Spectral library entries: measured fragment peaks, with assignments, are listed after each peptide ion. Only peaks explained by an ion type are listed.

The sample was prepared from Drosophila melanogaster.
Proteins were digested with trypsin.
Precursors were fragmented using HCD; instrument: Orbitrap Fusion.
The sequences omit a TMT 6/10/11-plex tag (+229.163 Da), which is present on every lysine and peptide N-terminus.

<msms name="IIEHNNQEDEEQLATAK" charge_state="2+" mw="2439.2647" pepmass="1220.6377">
<m_z>230.1694 252.1083 267.1079 315.2582 343.2530 376.2744 380.1914 428.3423 447.3110 456.3367 494.2089 548.3585 557.3842 585.3790 604.3143 619.3953 661.8289 694.4427 722.4376 726.3489 732.4790 790.8698 808.4856 836.4799 843.5104 854.8984 855.4009 860.5381 928.4498 950.5233 971.5670 989.5807 1078.5795 1100.6082 1118.6217 1179.6281 1207.6226 1211.6277 1212.1272 1233.6462 1305.6237 1322.6494 1362.6874 1451.6926 1490.7485 1563.7113 1580.7356 1604.7894 1708.7937 1718.8342 1821.8695 1892.9012</m_z>
<int>999 49 41 324 630 500 36 105 330 382 32 417 137 685 31 400 74 191 339 50 208 62 50 201 56 37 44 135 54 180 32 132 111 48 180 33 101 53 128 106 60 221 73 63 36 33 90 47 80 59 47 38</int>
<label>"intact tag" "internal HN" "internal EH" "a1+" "b1+" "y1+" "internal IEH" "a2+" "y2+" "b2+" "internal HNNQ" "y3+" "a3+" "b3+" "b8++" "y4+" "b9++" "a4+" "b4+" "b10++" "y5+" "b11++" "a5+" "b5+" "y6-NH3+" "b12++" "b12++ isotope" "y6+" "y14++" "b6+" "y7-H2O+" "y7+" "b7+" "y8-H2O+" "y8+" "a8+" "b8+" "precursor-H2O++" "precursor-NH3++" "y9+" "b9-NH3+" "b9+" "y10+" "b10+" "y11+" "b11-NH3+" "b11+" "y12+" "b12+" "y13+" "b13+" "b14+"</label>
</msms>
Probability correct: 99%

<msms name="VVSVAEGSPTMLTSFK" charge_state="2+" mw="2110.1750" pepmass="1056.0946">
<m_z>171.1122 199.1072 230.1695 301.2426 329.2373 376.2744 400.3116 428.3054 443.2302 487.3421 497.3267 515.3373 523.3426 586.4103 592.3669 596.3954 610.3743 614.4048 685.4424 711.4224 786.4886 814.4842 824.5048 871.5078 930.5433 940.5311 955.5467 958.5370 1135.6357 1153.6436 1156.6422 1297.6979 1426.7419 1427.7465 1497.7712 1683.8782</m_z>
<int>23 28 999 309 502 423 39 398 22 27 102 434 268 132 22 83 232 265 278 241 23 205 145 136 115 35 79 233 26 227 63 122 35 59 122 75</int>
<label>"internal VA" "internal PT" "intact tag" "a1+" "b1+" "y1+" "a2+" "b2+" "internal PTML" "a3+" "b3-H2O+" "b3+" "y2+" "a4+" "y3-H2O+" "b4-H2O+" "y3+" "b4+" "b5+" "y4+" "a6+" "b6+" "y5+" "b7+" "a8+" "b8-H2O+" "y6+" "b8+" "y8-H2O+" "y8+" "b10+" "y10+" "y11+" "y11+ isotope" "y12+" "y14+"</label>
</msms>
Probability correct: 99%

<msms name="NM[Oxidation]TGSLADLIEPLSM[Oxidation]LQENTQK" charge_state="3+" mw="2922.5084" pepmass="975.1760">
<m_z>230.1696 235.0741 316.2176 376.2744 504.3324 605.3795 719.4233 736.3488 830.4561 848.4679 849.4276 971.4987 1035.4951 1084.5800 1089.6041 1090.6097 1148.5758 1197.6626 1259.6740 1372.7590 1390.7020 1469.8159 1470.8083</m_z>
<int>636 61 83 639 314 222 335 237 81 110 84 457 999 121 65 80 399 73 102 71 84 92 98</int>
<label>"intact tag" "internal SM[Oxidation]" "a1+" "y1+" "y2+" "y3+" "y4+" "b5+" "y5-H2O+" "y5+" "b6+" "b8-CH4SO+" "b8+" "b9-CH4SO+" "y7+" "y7+ isotope" "b9+" "b10-CH4SO+" "y9-CH4SO+" "y10-CH4SO+" "b11+" "y11-CH4SO+" "y11-CH4SO+ isotope"</label>
</msms>
Probability correct: 99%

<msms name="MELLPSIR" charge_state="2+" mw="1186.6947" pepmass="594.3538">
<m_z>158.0920 167.0811 175.1185 185.0916 230.1695 271.1755 280.1645 288.2022 298.1748 333.2146 358.2071 361.2093 455.2596 462.2571 472.2860 490.2516 575.3405 585.3470 585.3706 603.3353 688.4246 698.4537 716.4192 827.4961 872.5081 882.4934 900.5030</m_z>
<int>90 59 644 96 760 123 76 67 54 124 52 191 403 89 233 476 113 89 96 757 116 284 999 245 47 134 260</int>
<label>"y1-NH3+" "internal PS-H2O" "y1+" "internal PS" "intact tag" "y2-NH3+" "internal LPS-H2O" "y2+" "internal LPS" "a1+" "y3-NH3+" "b1+" "y4-NH3+" "a2+" "y4+" "b2+" "a3+" "precursor-H2O++" "y5+" "b3+" "a4+" "y6+" "b4+" "y7+" "a6+" "b6-H2O+" "b6+"</label>
</msms>
Probability correct: 99%